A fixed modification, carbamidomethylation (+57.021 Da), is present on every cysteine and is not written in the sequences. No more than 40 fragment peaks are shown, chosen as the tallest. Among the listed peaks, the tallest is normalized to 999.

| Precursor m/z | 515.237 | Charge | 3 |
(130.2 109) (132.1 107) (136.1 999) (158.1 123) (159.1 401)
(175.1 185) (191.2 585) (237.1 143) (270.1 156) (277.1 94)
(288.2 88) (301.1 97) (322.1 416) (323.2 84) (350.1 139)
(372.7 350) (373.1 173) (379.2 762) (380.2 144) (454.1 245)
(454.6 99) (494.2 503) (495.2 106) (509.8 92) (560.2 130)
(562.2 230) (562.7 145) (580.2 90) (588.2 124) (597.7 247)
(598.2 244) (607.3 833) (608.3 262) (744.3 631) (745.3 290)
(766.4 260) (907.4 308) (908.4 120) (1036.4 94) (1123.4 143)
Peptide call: YWASEYHIDGFR [99%]
Modifications: none
Chemical formula: C73H94N18O20
Backbone bonds with an ion: 10 of 11
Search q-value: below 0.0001
Organism: Trichodesmium erythraeum
Precursor neutral mass: 1542.689 Da
Assigned peaks:
ion	m/z
y1	175.1
y2	322.1
y3	379.2
y4	494.2
y5	607.3
y6	744.3
y6^2+	372.7
y7	907.4
y7^2+	454.1
y8	1036.4
y9	1123.4
y9^2+	562.2
y10^2+	597.7
b2	350.1
y1-NH3	158.1
imm(Y)	136.1
imm(W)	159.1
y3 isotope	380.2
y4 isotope	495.2
y5 isotope	608.3
y6 isotope	745.3
y7 isotope	908.4

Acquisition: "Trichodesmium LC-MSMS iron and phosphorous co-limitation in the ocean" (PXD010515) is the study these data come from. Sample origin: Trichodesmium erythraeum IMS101. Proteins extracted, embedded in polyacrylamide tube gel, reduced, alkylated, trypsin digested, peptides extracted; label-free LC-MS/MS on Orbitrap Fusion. The sample: strain: IMS101. The sample was digested using trypsin. The instrument was Orbitrap Fusion. Expect fragment mass errors of up to 0.5 m/z.